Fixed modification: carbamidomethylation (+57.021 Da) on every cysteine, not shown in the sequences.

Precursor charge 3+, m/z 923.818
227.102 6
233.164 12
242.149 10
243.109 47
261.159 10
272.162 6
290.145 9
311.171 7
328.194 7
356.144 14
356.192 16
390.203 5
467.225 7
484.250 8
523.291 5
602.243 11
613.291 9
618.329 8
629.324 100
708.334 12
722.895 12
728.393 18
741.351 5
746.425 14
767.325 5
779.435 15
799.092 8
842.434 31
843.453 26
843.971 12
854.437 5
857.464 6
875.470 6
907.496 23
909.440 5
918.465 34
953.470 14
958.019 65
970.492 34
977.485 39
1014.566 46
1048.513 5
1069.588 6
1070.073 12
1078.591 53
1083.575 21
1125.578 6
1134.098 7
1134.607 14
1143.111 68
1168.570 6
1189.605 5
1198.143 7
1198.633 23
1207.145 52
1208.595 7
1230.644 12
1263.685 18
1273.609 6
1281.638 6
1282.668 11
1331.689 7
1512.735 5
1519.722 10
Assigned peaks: {"1143.111": "y21^2", "958.019": "y18^2", "1078.591": "y20^2", "1207.145": "y22^2", "243.109": "b3", "1014.566": "y19^2", "907.496": "y17^2", "1198.633": "y22-NH3^2", "1263.685": "y23^2", "356.192": "b4", "779.435": "y15^2", "1134.607": "y21-NH3^2", "1070.073": "y20-NH3^2", "722.895": "y14^2", "242.149": "int QL", "613.291": "b6", "484.250": "b5", "467.225": "b5-NH3", "1134.098": "y21-H2O^2", "1198.143": "y22-H2O^2", "1069.588": "y20-H2O^2", "272.162": "int ALS", "523.291": "y10^2", "854.437": "b8", "741.351": "b7"}
Proposed peptide: GGQLQEQLTQQLSQALSSAVAGRLER at M+1 - 90%
Modified residues: none
Elemental formula: C115H198N38O41
Explained intensity: 49%
Bond coverage: 10 of 25
Protein: Enhancer of mRNA-decapping protein 4 (EDC4, Q6P2E9)

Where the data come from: Sample species: Homo sapiens. Proteolysis: trypsin. Frag. method: HCD.